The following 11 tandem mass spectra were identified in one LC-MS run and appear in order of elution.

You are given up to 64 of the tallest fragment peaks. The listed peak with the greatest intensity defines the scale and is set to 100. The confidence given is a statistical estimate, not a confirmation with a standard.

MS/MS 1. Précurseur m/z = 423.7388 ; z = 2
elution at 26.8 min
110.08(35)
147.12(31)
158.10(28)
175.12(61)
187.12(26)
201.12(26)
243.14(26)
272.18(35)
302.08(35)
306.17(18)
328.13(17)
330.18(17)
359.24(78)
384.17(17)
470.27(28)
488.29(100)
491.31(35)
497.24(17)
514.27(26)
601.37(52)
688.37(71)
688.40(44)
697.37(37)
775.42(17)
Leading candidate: ASSLEIAR
Certainty: confident
Modifications: none
Matched intensity: 46%
Precursor neutral mass: 845.463 Da
Order not shown by the fragments: I6-A7
Peak labels: y1+ (175.12), int(SL) (201.12), y3+ (359.24), y4-H2O+ (470.27), y4+ (488.29), y5+ (601.37), y6+ (688.40), y7+ (775.42)

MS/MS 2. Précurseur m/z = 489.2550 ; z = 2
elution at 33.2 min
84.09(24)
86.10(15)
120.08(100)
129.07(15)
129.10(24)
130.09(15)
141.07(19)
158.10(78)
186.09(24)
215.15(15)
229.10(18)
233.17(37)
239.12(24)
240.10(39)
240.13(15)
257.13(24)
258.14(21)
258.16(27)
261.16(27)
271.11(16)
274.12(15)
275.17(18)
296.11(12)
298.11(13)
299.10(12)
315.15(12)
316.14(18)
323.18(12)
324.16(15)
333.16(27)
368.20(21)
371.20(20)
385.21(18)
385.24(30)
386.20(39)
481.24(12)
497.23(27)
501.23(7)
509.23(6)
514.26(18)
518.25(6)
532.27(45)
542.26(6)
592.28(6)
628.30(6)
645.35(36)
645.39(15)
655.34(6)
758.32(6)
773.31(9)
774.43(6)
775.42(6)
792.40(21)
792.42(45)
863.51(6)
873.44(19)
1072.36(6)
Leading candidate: NAFLEQQK
Certainty: probable
Modifications: none
Matched intensity: 35%
Precursor neutral mass: 976.495 Da
Order not shown by the fragments: N1-A2, E5-Q6, Q7-K8
Peak labels: immonium L/I (86.10), immonium F (120.08), b2+ (186.09), y2+ (275.17), b3-H2O+ (315.15), y5++ (323.18), b3+ (333.16), int(LEQ) (371.20), y3-NH3+ (386.20), y4-H2O+ (514.26), y4+ (532.27), y5+ (645.35), y6-H2O+ (774.43), y6+ (792.42)

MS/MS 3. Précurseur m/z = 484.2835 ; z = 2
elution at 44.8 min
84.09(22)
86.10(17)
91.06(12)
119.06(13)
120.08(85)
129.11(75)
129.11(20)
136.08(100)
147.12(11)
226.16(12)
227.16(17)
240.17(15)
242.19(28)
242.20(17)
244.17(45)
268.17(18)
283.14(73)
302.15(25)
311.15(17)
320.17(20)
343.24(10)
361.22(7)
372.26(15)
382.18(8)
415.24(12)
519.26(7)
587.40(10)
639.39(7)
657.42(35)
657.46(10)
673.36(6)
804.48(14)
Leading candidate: YFATLKPK
Certainty: probable
Modifications: none
Matched intensity: 36%
Precursor neutral mass: 966.552 Da
Order not shown by the fragments: Y1-F2, T4-L5, P7-K8
Peak labels: immonium Y (136.08), y2+ (244.17), a2+ (283.14), int(TLK) (343.24), y3+ (372.26), b3+ (382.18), y6+ (657.42)

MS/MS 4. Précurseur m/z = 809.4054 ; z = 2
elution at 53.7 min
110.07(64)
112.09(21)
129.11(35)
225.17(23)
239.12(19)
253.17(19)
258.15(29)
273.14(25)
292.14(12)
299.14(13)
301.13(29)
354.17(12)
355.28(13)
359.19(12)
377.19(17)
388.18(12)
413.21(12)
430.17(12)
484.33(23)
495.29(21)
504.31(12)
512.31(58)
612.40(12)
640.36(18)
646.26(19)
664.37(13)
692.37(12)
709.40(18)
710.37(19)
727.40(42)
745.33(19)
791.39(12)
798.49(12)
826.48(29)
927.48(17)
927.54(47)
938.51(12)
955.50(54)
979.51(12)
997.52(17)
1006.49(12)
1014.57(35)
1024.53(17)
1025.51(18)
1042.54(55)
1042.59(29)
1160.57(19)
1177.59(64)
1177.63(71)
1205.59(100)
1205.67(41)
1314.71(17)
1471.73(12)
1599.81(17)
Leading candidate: RLLEQSVESYHEK
Certainty: probable
Modifications: none
Matched intensity: 34%
Precursor neutral mass: 1616.796 Da
Order not shown by the fragments: R1-E4, H11-K13
Peak labels: a3+ (355.28), y3+ (413.21), b4-NH3+ (495.29), b4+ (512.31), b5+ (640.36), b6-H2O+ (709.40), b6-NH3+ (710.37), b6+ (727.40), b7+ (826.48), b8+ (955.50), b9-H2O+ (1024.53), b9-NH3+ (1025.51), b9+ (1042.54), b10+ (1205.59)

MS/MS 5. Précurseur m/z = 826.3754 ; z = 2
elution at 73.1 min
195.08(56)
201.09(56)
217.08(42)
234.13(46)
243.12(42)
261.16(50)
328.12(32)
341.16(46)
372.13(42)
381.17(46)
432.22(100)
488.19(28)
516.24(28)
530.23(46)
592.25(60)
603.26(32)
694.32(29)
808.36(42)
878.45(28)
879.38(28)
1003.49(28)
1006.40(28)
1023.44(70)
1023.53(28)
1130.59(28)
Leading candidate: IAETDVSGANFDGNNK
Certainty: probable
Modifications: none
Matched intensity: 34%
Precursor neutral mass: 1650.736 Da
Order not shown by the fragments: I1-V6, S7-G8, F11-D12, G13-N14, N15-K16
Peak labels: y2+ (261.16), y4+ (432.22), y5-NH3+ (530.23), y6+ (694.32), y7+ (808.36), y8+ (879.38), y10+ (1023.44)

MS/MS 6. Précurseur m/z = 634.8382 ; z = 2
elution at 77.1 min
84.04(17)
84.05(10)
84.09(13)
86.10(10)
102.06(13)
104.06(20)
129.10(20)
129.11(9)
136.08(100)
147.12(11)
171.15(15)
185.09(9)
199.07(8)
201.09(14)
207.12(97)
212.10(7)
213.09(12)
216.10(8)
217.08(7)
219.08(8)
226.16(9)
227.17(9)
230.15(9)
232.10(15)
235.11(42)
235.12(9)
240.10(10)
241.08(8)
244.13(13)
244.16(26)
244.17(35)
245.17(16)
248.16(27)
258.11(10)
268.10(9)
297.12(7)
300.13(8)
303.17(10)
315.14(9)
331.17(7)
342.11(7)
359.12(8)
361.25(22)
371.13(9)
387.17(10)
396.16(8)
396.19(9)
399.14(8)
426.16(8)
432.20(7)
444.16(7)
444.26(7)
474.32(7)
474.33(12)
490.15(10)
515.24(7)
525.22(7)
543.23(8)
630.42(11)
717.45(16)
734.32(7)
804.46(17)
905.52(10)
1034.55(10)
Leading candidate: YAETSSGVLLTK
Certainty: confident
Modifications: none
Matched intensity: 42%
Precursor neutral mass: 1267.662 Da
Order not shown by the fragments: Y1-A2, T4-S5, G7-V8, T11-K12
Peak labels: immonium E-H2O (84.04), y1-H2O+ (129.10), immonium Y (136.08), a2+ (207.12), y2-H2O+ (230.15), b2+ (235.11), y2+ (248.16), y3+ (361.25), y9-H2O++ (444.26), y4+ (474.33), y6+ (630.42), y7+ (717.45), y9+ (905.52)

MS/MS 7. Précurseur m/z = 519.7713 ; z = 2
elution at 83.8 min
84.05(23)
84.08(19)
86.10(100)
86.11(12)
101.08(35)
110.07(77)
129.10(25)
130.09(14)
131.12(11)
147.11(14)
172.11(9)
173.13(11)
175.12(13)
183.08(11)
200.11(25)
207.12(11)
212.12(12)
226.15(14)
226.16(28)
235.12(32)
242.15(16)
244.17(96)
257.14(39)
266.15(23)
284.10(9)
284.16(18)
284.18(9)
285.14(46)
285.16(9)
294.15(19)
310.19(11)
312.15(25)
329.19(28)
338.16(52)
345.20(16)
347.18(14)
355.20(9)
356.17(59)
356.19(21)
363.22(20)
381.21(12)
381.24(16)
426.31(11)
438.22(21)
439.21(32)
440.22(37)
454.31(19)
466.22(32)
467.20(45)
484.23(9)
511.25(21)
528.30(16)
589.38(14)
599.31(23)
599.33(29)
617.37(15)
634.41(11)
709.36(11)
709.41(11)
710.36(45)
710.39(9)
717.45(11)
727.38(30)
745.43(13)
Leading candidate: (pyro)-QSIQAFHPK
Certainty: confident
Modifications: cyclisation to pyroglutamate on the N-terminus
Matched intensity: 27%
Precursor neutral mass: 1037.528 Da
Order not shown by the fragments: Q1-I3, F6-H7
Peak labels: immonium H (110.07), y1+ (147.11), y2+ (244.17), a3+ (284.16), b3+ (312.15), b4+ (440.22), b5+ (511.25), y4+ (528.30), y5+ (599.33), y6-NH3+ (710.36), y6+ (727.38)

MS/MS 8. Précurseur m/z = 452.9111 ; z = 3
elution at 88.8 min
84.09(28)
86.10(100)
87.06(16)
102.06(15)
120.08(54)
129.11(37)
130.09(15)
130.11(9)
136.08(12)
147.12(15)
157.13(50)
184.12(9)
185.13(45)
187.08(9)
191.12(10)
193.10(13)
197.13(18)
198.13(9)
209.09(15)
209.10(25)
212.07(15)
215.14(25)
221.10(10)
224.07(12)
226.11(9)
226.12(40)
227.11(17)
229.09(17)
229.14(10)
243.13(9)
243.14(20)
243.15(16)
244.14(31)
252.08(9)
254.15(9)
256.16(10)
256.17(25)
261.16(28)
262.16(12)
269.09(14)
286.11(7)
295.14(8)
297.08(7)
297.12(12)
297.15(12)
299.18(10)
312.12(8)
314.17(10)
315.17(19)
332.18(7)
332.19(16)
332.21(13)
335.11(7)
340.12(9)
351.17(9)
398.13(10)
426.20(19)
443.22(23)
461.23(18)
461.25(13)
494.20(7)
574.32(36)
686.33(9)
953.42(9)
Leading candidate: ALALNNGEIEANK
Certainty: probable
Modifications: none
Matched intensity: 19%
Precursor neutral mass: 1355.711 Da
Order not shown by the fragments: A1-L2, A3-E8, A11-K13
Peak labels: a2+ (157.13), b2+ (185.13), y3-NH3+ (315.17), y3+ (332.19), y4-H2O+ (443.22), y4+ (461.23), y5+ (574.32), y6-NH3+ (686.33)

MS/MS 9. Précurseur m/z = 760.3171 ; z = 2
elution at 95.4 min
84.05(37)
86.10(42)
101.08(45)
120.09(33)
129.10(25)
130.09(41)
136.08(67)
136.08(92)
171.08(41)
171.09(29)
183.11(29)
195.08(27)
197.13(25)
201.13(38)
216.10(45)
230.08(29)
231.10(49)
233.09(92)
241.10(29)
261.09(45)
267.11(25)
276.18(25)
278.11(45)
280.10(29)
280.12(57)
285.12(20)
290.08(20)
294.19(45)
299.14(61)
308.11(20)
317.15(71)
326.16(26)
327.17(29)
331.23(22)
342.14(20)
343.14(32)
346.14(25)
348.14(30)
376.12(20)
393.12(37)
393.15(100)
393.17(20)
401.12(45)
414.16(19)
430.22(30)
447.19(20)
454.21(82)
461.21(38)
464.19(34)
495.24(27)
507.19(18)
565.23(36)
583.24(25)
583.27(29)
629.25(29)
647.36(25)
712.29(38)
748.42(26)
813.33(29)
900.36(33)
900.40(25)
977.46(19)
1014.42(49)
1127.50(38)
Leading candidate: YNDLNSTEEC(cam)FK
Certainty: confident
Modifications: carbamidomethylation on C10
Matched intensity: 25%
Precursor neutral mass: 1518.620 Da
Order not shown by the fragments: Y1-N2, N5-S6, F11-K12
Peak labels: immonium Y (136.08), b2-NH3+ (261.09), b2+ (278.11), y2+ (294.19), b3-NH3+ (376.12), b3+ (393.15), y3+ (454.21), y4+ (583.24), y5+ (712.29), y6+ (813.33), y8+ (1014.42), y9+ (1127.50)

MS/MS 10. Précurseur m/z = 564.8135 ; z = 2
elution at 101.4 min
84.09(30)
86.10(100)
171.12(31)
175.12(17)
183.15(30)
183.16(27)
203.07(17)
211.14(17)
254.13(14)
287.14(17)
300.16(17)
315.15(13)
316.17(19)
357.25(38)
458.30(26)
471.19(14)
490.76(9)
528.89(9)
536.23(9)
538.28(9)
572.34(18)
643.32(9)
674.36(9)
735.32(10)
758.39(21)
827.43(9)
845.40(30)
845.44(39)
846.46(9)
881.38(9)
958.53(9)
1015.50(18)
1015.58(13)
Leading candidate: LGLSDANTPIK
Certainty: confident
Modifications: none
Matched intensity: 21%
Precursor neutral mass: 1127.612 Da
Order not shown by the fragments: L1-G2, S4-A6, P9-K11
Peak labels: y3+ (357.25), y4+ (458.30), y5+ (572.34), y8-H2O+ (827.43), y8+ (845.44), y9+ (958.53)

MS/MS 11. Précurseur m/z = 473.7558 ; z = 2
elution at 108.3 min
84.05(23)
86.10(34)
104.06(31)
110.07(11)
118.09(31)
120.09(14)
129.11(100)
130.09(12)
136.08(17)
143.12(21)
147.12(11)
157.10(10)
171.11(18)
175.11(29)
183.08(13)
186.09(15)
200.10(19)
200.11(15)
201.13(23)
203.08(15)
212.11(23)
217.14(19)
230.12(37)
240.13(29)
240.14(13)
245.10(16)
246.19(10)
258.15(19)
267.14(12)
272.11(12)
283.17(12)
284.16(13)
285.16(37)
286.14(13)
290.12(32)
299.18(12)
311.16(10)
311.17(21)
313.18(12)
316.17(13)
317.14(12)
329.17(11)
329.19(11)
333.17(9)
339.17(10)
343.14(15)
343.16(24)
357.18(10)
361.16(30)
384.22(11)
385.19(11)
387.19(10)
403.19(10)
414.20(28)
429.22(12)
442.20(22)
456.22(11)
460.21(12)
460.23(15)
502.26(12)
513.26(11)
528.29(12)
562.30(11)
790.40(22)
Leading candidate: VASAMIAQGV
Certainty: probable
Modifications: none
Matched intensity: 16%
Precursor neutral mass: 945.497 Da
Order not shown by the fragments: V1-A2, A4-Q8
Peak labels: y1+ (118.09), b2+ (171.11), y2+ (175.11), b3-H2O+ (240.13), b3+ (258.15), y3-NH3+ (286.14), b4-H2O+ (311.17), y4-NH3+ (357.18), b5-H2O+ (442.20)

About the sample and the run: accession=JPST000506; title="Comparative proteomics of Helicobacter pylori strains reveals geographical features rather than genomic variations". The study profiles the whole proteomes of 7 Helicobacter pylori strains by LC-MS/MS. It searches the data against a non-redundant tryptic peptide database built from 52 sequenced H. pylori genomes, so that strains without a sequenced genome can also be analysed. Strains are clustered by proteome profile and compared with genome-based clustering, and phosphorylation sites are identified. The digesting enzyme was trypsin.